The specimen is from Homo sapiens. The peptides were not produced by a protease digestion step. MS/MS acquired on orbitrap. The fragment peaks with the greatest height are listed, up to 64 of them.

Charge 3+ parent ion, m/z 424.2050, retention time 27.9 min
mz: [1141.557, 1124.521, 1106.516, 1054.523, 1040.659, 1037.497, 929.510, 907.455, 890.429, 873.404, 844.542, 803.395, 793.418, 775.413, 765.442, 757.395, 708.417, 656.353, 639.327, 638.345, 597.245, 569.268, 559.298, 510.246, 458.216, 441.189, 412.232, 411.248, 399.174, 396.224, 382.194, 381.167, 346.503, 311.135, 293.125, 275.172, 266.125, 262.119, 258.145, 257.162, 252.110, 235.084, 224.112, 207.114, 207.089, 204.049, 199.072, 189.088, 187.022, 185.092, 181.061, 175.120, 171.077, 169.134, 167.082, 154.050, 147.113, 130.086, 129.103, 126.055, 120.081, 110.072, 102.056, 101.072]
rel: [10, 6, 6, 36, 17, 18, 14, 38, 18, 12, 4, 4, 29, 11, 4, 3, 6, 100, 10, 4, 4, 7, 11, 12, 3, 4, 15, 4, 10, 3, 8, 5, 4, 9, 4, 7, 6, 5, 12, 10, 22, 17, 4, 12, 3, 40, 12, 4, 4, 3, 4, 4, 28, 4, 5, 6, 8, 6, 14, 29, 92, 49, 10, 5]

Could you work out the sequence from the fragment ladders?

The precursor's neutral mass is 1269.593 Da, given m/z 424.2050 and charge 3+.

In the y series, reading runs from the C-terminus and begins at water plus a proton (19.018):
y1 147.113: +128.095 = K
y2 275.172: +128.059 = Q
y3 412.232: +137.060 = H
y4 559.298: +147.066 = F
y5 656.353: +97.055 = P
y6 793.418: +137.065 = H
y7 907.455: +114.037 = N
y8 1054.523: +147.068 = F
y9 1141.557: +87.034 = S
What remains between the final y ion and the whole peptide (MH+)? 129.04 = E

The peptide matched here is ESFNHPFHQK; its mass is calculated as 1269.589 Da.

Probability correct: 0.99
Fragment assignments: 147.113 (y1), 275.172 (y2), 412.232 (y3), 559.298 (y4), 656.353 (y5), 793.418 (y6), 907.455 (y7), 1054.523 (y8), 1141.557 (y9), 129.103 (y1-H2O), 130.086 (y1-NH3), 257.162 (y2-H2O), 258.145 (y2-NH3), 639.327 (y5-NH3), 890.429 (y7-NH3), 1037.497 (y8-NH3), 1124.521 (y9-NH3), 199.072 (b2-H2O), 597.245 (b5-H2O), 102.056 (a1), 189.088 (a2), 224.112 (NH-CO internal), 252.110 (NH internal), 262.119 (FN internal), 266.125 (HQ internal), 510.246 (PFHQ internal), 101.072 (Imm-Q), 110.072 (Imm-H), 120.081 (Imm-F)